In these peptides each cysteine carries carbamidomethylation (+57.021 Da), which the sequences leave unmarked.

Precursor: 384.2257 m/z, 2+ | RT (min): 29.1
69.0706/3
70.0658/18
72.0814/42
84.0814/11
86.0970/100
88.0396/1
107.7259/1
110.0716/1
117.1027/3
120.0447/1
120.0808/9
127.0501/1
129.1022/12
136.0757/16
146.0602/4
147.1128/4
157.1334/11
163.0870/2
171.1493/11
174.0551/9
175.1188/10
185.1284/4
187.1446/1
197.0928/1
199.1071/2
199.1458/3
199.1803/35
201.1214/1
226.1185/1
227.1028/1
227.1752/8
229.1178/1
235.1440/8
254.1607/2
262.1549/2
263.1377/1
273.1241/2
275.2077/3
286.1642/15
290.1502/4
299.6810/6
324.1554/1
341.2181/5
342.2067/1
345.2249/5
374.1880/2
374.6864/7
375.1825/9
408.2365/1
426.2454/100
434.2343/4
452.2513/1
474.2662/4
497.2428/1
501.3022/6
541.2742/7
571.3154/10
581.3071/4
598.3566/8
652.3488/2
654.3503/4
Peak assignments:
* 70.0658 = immonium P
* 86.0970 = immonium L/I
* 88.0396 = immonium D
* 199.1803 = a2
* 201.1214 = internal LD-CO
* 227.1752 = b2
* 229.1178 = internal LD
* 254.1607 = internal PR
* 342.2067 = b3
* 408.2365 = y4-H2O
* 426.2454 = y4
* 541.2742 = y5
* 654.3503 = y6
Peptide candidates:
1. ILDPRGP [60%]

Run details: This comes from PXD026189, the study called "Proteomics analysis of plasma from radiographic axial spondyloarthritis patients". Species of origin: Homo sapiens. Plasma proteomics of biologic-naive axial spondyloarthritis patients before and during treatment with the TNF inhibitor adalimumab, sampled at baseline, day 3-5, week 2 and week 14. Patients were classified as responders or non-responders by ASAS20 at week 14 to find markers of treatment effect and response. Experimental condition: material: depleted plasma; time: baseline; treatment: none (pre-treatment); clinical group: axial spondyloarthritis, responder. Peptides were produced with trypsin as the protease. The mass spectrometer used for acquisition was Q Exactive HF.